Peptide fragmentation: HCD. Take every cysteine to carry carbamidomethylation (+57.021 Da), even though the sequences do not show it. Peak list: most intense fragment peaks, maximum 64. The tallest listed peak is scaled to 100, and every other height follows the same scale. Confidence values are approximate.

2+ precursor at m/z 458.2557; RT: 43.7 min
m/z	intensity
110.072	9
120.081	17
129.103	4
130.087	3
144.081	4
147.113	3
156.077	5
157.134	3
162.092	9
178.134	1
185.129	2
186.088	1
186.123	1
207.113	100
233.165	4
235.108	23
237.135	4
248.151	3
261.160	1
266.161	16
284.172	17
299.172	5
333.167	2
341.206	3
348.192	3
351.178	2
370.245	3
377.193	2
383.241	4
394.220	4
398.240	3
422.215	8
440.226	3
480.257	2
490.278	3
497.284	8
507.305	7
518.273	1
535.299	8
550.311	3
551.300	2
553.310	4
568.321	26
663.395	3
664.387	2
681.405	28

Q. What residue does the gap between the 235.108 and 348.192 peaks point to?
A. The residue matching the gap of 113.084 is leucine or isoleucine (L/I), residue mass 113.084.

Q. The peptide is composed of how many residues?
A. Peptide length = 8 residues.

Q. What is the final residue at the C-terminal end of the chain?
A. K, lysine.

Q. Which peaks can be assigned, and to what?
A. 147.113 [y1], 284.172 [y2], 383.241 [y3], 497.284 [y4], 568.321 [y5], 681.405 [y6], 341.206 [y6++], 235.108 [b2], 348.192 [b3], 129.103 [y1-H2O], 130.087 [y1-NH3], 266.161 [y2-H2O], 480.257 [y4-NH3], 207.113 [a2], 157.134 [int LA-CO], 185.129 [int LA], 186.088 [int AN], 233.165 [int FL-CO], 237.135 [int VH], 261.160 [int FL], 299.172 [int LAN], 351.178 [int NVH], 398.240 [int LANV], 422.215 [int ANVH], 110.072 [Imm-H], 120.081 [Imm-F]

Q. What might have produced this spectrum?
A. SFLANVHK (near certain, 99%)

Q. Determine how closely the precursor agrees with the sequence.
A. The calculated m/z equals 458.2560; accordingly, the error equals -0.6 ppm.